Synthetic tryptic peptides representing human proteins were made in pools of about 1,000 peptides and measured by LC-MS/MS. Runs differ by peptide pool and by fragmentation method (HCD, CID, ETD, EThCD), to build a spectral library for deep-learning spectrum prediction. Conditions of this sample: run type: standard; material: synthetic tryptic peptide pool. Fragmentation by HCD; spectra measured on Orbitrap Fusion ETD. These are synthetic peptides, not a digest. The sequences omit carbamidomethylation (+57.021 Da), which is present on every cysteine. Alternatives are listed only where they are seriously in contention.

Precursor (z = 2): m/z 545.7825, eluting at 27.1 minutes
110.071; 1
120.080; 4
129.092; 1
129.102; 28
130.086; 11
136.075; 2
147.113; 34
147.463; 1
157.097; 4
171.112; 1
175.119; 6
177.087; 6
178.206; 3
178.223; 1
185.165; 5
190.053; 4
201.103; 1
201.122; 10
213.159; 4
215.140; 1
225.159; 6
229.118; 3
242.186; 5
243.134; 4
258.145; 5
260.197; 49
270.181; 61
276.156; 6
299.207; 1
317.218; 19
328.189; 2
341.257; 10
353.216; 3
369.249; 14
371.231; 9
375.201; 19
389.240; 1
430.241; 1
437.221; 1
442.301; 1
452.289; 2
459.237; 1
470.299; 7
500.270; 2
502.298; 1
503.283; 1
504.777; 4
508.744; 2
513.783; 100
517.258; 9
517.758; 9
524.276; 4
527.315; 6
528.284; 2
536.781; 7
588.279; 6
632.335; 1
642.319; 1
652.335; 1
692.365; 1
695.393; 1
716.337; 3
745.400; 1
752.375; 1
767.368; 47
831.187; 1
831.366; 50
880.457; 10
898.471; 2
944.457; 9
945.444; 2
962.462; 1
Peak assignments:
- 147.113: y1
- 260.197: y2
- 503.283: y4
- 632.335: y5
- 745.400: y6
- 190.053: b1
- 459.237: b3
- 588.279: b4
- 716.337: b5
- 831.366: b6
- 944.457: b7
- 129.102: y1-H2O
- 130.086: y1-NH3
- 242.186: y2-H2O
- 767.368: b6-CH4SO
- 880.457: b7-CH4SO
- 513.783: parent-CH4SO²⁺
- 536.781: parent-H2O²⁺
Proposed peptide: [+42.0106]-M[+15.9949]RLEQDLK - 85%
Elemental formula: C45H79N13O16S
Monoisotopic mass: 1089.5488 Da
Precursor mass error: +1.5 ppm
Matched intensity: 57%
Bonds covered: 7 of 7
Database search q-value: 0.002
Neutral mass: 1089.550 Da